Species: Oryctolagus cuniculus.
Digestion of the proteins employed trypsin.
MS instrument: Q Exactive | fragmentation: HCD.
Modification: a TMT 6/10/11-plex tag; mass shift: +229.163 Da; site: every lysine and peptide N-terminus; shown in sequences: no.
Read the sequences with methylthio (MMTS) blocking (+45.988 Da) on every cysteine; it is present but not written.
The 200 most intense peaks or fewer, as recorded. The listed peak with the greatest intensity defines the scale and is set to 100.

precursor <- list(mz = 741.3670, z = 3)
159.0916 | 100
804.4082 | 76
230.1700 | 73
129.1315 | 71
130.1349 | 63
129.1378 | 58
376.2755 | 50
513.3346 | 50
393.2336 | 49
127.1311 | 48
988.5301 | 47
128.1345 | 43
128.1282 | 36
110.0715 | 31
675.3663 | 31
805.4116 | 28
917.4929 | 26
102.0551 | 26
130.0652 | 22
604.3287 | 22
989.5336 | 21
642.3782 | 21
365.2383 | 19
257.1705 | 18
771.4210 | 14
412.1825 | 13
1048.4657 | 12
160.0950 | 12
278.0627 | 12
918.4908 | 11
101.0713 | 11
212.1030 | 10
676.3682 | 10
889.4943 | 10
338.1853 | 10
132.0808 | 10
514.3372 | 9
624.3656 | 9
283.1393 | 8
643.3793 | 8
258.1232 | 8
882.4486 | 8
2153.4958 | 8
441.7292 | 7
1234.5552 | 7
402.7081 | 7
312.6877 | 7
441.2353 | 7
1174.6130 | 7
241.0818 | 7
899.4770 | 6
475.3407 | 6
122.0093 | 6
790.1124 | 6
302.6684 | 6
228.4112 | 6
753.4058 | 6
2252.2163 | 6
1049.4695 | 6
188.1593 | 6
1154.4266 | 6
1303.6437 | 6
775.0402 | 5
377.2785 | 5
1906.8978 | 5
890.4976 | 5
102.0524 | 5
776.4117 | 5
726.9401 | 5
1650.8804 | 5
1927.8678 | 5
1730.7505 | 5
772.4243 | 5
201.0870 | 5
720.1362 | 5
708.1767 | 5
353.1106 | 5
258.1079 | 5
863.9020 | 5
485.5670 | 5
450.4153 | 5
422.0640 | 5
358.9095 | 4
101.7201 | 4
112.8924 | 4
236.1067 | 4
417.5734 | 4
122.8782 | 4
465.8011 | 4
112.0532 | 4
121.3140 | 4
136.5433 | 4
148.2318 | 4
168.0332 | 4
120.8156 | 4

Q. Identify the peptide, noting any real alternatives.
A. YPNAELAWCQEEHK
Conf.: firm, 99%
Alternative assignments: none found

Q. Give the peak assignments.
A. 376.2755 = y1, 513.3346 = y2, 257.1705 = y2++, 642.3782 = y3, 771.4210 = y4, 899.4770 = y5, 1048.4657 = y6, 1234.5552 = y7, 393.2336 = b1, 604.3287 = b3, 675.3663 = b4, 804.4082 = b5, 917.4929 = b6, 988.5301 = b7, 1174.6130 = b8, 624.3656 = y3-H2O, 312.6877 = y3-H2O++, 753.4058 = y4-H2O, 882.4486 = y5-NH3, 441.2353 = y5-H2O++, 441.7292 = y5-NH3++, 365.2383 = a1, 776.4117 = a5, 889.4943 = a6, 201.0870 = internal AE, 212.1030 = internal PN, 258.1079 = internal QE, 258.1232 = internal AW, 278.0627 = internal CQ, 283.1393 = internal PNA, 412.1825 = internal PNAE, 101.0713 = imm Q, 102.0551 = imm E, 110.0715 = imm H, 159.0916 = imm W, 230.1700 = tag ion, 127.1311 = reporter ion, 128.1282 = reporter ion, 128.1345 = reporter ion, 129.1315 = reporter ion, 129.1378 = reporter ion, 130.1349 = reporter ion, 160.0950 = imm W iso1, 377.2785 = y1 iso1, 514.3372 = y2 iso1, 643.3793 = y3 iso1, 676.3682 = b4 iso1, 772.4243 = y4 iso1, 805.4116 = b5 iso1, 890.4976 = a6 iso1, 918.4908 = b6 iso1, 989.5336 = b7 iso1, 1049.4695 = y6 iso1

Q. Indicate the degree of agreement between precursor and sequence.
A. The theoretical m/z is 741.3640, which gives an error of +4.0 ppm.

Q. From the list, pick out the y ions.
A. y1, y2, y3, y4, y5, y6 and y7.